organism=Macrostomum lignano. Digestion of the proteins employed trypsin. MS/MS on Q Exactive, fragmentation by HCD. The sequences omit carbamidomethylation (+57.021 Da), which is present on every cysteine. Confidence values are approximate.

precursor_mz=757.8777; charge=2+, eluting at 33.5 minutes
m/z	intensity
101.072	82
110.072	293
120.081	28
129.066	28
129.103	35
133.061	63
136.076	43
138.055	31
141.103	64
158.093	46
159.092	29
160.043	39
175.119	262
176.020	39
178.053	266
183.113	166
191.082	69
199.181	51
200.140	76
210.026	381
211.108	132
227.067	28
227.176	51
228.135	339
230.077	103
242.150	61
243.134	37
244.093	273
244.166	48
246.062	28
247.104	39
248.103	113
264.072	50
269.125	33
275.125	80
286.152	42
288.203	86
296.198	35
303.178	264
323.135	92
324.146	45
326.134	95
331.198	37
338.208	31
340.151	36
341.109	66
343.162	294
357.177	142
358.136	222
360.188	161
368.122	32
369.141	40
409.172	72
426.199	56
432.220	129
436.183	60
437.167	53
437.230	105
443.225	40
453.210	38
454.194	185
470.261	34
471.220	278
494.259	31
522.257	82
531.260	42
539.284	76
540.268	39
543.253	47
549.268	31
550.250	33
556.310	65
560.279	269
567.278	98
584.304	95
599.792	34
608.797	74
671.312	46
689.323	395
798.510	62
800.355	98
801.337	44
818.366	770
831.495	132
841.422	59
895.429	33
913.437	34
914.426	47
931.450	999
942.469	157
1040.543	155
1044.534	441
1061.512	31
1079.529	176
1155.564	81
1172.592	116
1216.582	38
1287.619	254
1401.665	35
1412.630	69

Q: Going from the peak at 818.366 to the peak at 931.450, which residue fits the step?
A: The interval measures 113.084 and matches leucine or isoleucine (L/I), residue mass 113.084.

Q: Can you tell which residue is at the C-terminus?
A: Arginine, i.e. R.

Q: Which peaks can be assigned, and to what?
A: 175.119 -> y1; 303.178 -> y2; 432.220 -> y3; 560.279 -> y4; 689.323 -> y5; 818.366 -> y6; 931.450 -> y7; 1044.534 -> y8; 1172.592 -> y9; 1287.619 -> y10; 1401.665 -> y11; 228.135 -> b2; 343.162 -> b3; 471.220 -> b4; 584.304 -> b5; 158.093 -> y1-NH3; 286.152 -> y2-NH3; 543.253 -> y4-NH3; 671.312 -> y5-H2O; 800.355 -> y6-H2O; 801.337 -> y6-NH3; 913.437 -> y7-H2O; 914.426 -> y7-NH3; 1155.564 -> y9-NH3; 211.108 -> b2-NH3; 326.134 -> b3-NH3; 453.210 -> b4-H2O; 454.194 -> b4-NH3; 567.278 -> b5-NH3; 200.140 -> a2; 443.225 -> a4; 556.310 -> a5; 199.181 -> internal-LL-CO; 227.176 -> internal-LL; 230.077 -> internal-ND; 242.150 -> internal-QL; 243.134 -> internal-LE; 244.093 -> internal-DQ; 357.177 -> internal-DQL; 358.136 -> internal-NDQ; 470.261 -> internal-DQLL; 101.072 -> imm Q

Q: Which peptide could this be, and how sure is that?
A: LNDQLLEEQEQR
Match probability: 0.99

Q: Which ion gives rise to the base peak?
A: The ion y7 accounts for m/z 931.450: the last 7 residues (LEEQEQR), charge 1+.

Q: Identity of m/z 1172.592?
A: m/z 1172.592 is assigned as y9, that is, the last 9 residues (QLLEEQEQR), charge 1+.

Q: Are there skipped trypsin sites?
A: No, none.